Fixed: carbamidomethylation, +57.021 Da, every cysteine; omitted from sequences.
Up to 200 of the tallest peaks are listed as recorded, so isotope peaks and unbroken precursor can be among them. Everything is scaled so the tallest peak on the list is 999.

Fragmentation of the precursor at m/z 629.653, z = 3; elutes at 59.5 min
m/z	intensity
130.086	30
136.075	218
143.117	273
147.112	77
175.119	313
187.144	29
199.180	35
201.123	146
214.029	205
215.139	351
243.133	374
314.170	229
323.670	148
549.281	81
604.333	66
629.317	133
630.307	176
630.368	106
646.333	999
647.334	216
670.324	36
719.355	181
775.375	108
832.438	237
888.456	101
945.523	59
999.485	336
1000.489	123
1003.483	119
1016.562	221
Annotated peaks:
175.12  y1
549.28  y4
646.33  y5
323.67  y5²⁺
775.38  y6
888.46  y7
1003.48  y8
999.49  b10
143.12  a2
187.14  internal IT-CO
201.12  internal IS
215.14  internal IT
243.13  internal LE
647.33  y5 iso1
1000.49  b10 iso1
First choice: GLGGRENISDLEPCITR
How sure: fairly high, 90%
Modifications: only the fixed ones; Elemental formula: C77H131N25O28S; Calculated mass: 1885.9316 Da; Observed mass: 1885.937 Da; Specificity: one end was not made by the enzyme

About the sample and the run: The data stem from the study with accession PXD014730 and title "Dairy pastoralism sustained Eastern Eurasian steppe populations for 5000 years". Ancient dental calculus from individuals at archaeological sites in the Eastern Eurasian steppe was analysed by shotgun proteomics to detect dietary milk proteins. The aim was to date the onset of ruminant and horse dairying across about 5000 years. Recorded for this sample: organism: Homo sapiens (ancient); material: dental calculus; extract: demineralized, SP3 protein extraction. The sample was digested using trypsin. Instrument for these spectra: Q Exactive.